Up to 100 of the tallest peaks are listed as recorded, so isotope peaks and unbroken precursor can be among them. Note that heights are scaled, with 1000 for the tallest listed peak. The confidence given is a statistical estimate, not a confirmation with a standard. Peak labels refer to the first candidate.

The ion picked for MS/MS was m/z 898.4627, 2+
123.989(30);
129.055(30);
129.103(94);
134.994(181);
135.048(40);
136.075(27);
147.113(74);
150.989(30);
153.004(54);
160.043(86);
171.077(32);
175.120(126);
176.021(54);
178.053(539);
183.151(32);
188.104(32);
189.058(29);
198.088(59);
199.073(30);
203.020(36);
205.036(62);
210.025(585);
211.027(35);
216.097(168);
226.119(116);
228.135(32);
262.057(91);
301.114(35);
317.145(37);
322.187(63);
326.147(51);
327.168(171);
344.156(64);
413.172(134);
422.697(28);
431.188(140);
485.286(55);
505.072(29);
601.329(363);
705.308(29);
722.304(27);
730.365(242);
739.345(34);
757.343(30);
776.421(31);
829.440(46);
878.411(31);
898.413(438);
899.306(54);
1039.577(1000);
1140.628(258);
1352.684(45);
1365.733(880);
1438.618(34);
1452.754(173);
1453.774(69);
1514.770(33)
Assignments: y9+ (1039.577); y12+ (1365.733); y5+ (601.329); y10+ (1140.628); y6+ (730.365); y13+ (1452.754); int PQT (327.168); b2+ (216.097); b4+ (431.188); b4-H2O+ (413.172); y1+ (175.120); int PQ (226.119); b3+ (344.156); b2-H2O+ (198.088); b3-H2O+ (326.147); y7+ (829.440); int TQS (317.145); a2+ (188.104); b7+ (757.343); b2-NH3+ (199.073)
Likeliest peptide: NTQSPQTPLVEPVTER
Estimated probability: 99%
Also possible: none in contention
Modifications: none
Calculated monoisotopic mass: 1794.9112 Da
Precursor mass error: -0.2 ppm
Cleavages seen: 9 of 15
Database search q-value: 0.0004
From protein: Pre-mRNA-splicing factor SNU114 (SNU114, P36048)
Protein's organism: Saccharomyces cerevisiae

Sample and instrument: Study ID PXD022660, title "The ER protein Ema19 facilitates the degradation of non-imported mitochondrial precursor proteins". The study covers Chlamydomonas reinhardtii and Saccharomyces cerevisiae. Experimental condition: material: cell lysate; medium: full medium with 2% glucose; extract: GFP-Trap co-immunoprecipitation, on-bead tryptic digest. Proteolytic enzyme: trypsin. The mass spectrometer used for acquisition was Q Exactive HF. Fragments with a clear isotope pattern were recalculated as singly charged ions.